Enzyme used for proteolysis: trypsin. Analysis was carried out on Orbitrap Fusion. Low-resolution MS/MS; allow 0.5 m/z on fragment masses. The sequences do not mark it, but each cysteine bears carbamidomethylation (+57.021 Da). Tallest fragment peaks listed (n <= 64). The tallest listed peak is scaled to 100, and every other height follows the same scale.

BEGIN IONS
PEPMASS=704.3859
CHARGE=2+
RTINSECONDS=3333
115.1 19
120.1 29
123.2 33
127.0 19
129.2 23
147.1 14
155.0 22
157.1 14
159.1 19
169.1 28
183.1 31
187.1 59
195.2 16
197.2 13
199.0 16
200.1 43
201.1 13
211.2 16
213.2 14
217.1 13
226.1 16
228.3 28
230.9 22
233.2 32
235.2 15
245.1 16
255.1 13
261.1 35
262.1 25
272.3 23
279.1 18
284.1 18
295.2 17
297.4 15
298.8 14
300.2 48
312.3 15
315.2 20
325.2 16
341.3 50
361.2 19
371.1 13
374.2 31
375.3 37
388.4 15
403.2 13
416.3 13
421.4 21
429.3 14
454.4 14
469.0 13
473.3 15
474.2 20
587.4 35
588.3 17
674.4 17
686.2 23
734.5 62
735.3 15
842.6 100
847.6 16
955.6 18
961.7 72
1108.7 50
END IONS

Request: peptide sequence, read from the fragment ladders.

Converting the precursor at m/z 704.3859 (2+) to neutral mass gives 1406.757 Da.

Here is the y series, read from the C-terminus and starting from water plus a proton (19.018):
y1 147.1: +128.1 = K/Q
y2 261.1: +114.0 = N
y3 374.2: +113.1 = L/I
y4 473.3: +99.1 = V
y5 587.4: +114.1 = N
y6 734.5: +147.1 = F
y7 847.6: +113.1 = L/I
y8 961.7: +114.1 = N
y9 1108.7: +147.0 = F
From the final y ion to the whole peptide (MH+): 299.1 = a mass that would fit L/I + W

The b-ion series, read from the N-terminus, with a start of 1.007 (one proton):
b 187.1: +186.1 = a mass that would fit W, or A + D, or E + G, or S + V
b 300.2: +113.1 = L/I
b 674.4: +374.2 = residues left unassigned

What the steps support is [186.1]LFNLFNVLN(K/Q); they leave the rest open. Leu and Ile weigh the same, so both are written L.

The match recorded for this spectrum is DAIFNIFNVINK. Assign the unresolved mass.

DA accounts for the 186.1 gap (calc. 186.064).
Whole peptide: calculated 1406.756 Da, measured 1406.757.

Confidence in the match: 99%
Assigned peaks: {"961.7": "y8", "734.5": "y6", "187.1": "b2", "1108.7": "y9", "300.2": "b3", "261.1": "y2", "587.4": "y5", "374.2": "y3", "120.1": "Imm-F", "169.1": "b2-H2O", "129.2": "y1-H2O", "272.3": "a3", "159.1": "a2", "588.3": "y5 isotope", "674.4": "b6", "847.6": "y7", "473.3": "y4", "735.3": "y6 isotope", "429.3": "b4-H2O", "147.1": "y1"}